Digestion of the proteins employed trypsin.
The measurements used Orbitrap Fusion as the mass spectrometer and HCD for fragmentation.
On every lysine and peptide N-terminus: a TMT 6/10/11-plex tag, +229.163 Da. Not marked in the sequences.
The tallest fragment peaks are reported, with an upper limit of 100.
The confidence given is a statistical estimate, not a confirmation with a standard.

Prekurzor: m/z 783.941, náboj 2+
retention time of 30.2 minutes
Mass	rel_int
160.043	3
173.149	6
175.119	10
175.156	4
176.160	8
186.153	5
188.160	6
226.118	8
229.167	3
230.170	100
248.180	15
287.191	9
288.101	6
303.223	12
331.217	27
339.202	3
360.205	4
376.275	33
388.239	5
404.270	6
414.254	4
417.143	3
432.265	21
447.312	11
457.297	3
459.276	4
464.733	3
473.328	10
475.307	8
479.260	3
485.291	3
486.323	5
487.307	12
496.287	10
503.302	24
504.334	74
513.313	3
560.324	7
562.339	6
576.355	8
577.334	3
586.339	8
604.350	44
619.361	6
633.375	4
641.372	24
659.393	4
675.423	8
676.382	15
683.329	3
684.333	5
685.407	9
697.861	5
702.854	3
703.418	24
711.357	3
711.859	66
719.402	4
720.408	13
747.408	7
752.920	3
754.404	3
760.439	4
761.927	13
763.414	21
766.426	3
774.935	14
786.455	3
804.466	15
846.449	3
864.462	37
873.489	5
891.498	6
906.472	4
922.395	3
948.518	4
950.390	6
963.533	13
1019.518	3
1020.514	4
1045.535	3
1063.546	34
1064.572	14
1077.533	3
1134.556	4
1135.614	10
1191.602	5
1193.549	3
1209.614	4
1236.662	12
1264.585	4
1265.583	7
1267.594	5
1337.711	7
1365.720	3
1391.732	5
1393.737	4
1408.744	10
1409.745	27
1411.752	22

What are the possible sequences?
{"TTATVTSGDQK": "firm, 99%"}

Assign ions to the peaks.
y1+: 376.275
y2+: 504.334
y3+: 619.361
y4+: 676.382
y5+: 763.414
y6+: 864.462
y7+: 963.533
y8+: 1064.572
y9+: 1135.614
y10+: 1236.662
b1+: 331.217
b2+: 432.265
b3+: 503.302
b4+: 604.350
b5+: 703.418
b6+: 804.466
b7+: 891.498
b8+: 948.518
b9+: 1063.546
b10+: 1191.602
y2-H2O+: 486.323
y2-NH3+: 487.307
y6-H2O+: 846.449
b2-H2O+: 414.254
b3-H2O+: 485.291
b4-H2O+: 586.339
b5-H2O+: 685.407
b6-H2O+: 786.455
b7-H2O+: 873.489
b9-H2O+: 1045.535
a1+: 303.223
a2+: 404.270
a3+: 475.307
a4+: 576.355
a5+: 675.423
precursor-H2O++: 774.935
tag ion: 230.170